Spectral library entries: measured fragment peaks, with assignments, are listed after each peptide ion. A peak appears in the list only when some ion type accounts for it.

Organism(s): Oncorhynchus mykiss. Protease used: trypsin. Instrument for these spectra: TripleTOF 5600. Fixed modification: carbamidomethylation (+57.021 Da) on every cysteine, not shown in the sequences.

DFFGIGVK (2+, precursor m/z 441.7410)
228.134	88	internal GIG
235.110	430	a2
246.178	29	y2
263.106	133	b2
303.206	89	y3
375.207	39	internal FGIG
416.289	49	y4
473.313	317	y5
620.377	999	y6
ID confidence: confident

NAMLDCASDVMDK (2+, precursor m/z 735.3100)
289.131	273	a3
300.104	162	b3-NH3
317.131	416	b3
475.231	102	y4-NH3
492.249	214	y4
607.269	203	y5
694.300	409	y6
765.333	289	y7
925.382	448	y8
1040.406	999	y9
1135.461	68	y10-H2O
1153.488	906	y10
1284.535	477	y11
ID confidence: confident